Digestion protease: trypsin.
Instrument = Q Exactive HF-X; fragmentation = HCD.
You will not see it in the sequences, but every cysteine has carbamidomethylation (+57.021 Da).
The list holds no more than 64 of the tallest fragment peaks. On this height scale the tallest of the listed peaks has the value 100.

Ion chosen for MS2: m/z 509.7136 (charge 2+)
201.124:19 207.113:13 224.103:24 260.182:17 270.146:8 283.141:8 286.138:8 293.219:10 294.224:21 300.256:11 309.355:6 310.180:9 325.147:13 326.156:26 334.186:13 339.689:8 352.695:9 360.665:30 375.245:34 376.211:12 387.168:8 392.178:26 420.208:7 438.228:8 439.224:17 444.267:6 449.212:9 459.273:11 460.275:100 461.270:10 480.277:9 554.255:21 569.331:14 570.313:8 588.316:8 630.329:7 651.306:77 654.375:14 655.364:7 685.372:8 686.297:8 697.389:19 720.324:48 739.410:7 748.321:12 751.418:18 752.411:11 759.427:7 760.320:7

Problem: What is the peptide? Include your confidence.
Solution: SLS[Phospho]PDEER[Label:13C(6)] (near certain)

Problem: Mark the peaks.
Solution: b2 (201.124) | b3-H3PO4 (270.146) | y2 (310.180) | y5^2+ (326.156) | y6-H3PO4^2+ (360.665) | y3 (439.224) | y4 (554.255) | y5 (651.306) | y6-H3PO4 (720.324)

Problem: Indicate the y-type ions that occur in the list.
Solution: y2, y3, y4 and y5.

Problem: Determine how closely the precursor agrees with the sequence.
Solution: Theoretical m/z = 509.7129, thus error = +1.5 ppm.

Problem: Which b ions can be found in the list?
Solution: b2.